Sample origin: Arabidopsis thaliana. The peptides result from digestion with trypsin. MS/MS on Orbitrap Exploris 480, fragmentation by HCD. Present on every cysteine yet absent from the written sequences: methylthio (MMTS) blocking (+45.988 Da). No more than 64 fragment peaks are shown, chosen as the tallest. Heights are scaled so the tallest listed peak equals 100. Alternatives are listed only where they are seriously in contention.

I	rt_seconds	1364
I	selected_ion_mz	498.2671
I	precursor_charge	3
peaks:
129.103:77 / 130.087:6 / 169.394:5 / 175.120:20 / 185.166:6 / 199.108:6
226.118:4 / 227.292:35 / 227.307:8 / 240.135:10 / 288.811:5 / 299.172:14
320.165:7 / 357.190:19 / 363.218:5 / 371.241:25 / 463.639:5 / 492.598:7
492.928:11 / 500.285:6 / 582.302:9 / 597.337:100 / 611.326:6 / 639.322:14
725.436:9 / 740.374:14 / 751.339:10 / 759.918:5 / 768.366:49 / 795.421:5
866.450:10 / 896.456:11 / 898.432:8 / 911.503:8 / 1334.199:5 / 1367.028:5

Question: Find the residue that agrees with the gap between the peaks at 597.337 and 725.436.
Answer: The gap amounts to 128.099; the matching residue is lysine (K) at residue mass 128.095.

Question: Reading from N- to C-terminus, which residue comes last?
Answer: The residue is arginine (R).

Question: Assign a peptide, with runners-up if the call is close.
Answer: {"REAPQGEKPEPVR": "very strong"}

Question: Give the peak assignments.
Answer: 597.337 (y5) | 768.366 (b7) | 371.241 (y3) | 175.120 (y1) | 357.190 (b3) | 740.374 (a7) | 639.322 (b6) | 299.172 (y5^2) | 492.928 (p-NH3^3 iso1) | 896.456 (b8) | 751.339 (b7-NH3) | 725.436 (y6) | 582.302 (b5) | 911.503 (y8) | 320.165 (b6^2) | 492.598 (p-NH3^3) | 611.326 (a6) | 500.285 (y4) | 363.218 (y6^2) | 226.118 (int(PQ))

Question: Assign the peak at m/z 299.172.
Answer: The peak at m/z 299.172 is assigned to y5^2, which represents the last 5 residues (PEPVR), charge 2+.

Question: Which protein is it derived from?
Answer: Small ribosomal subunit protein uS19u (RPS15A, Q08112), residues 72 to 84 (shared; other genes: 2).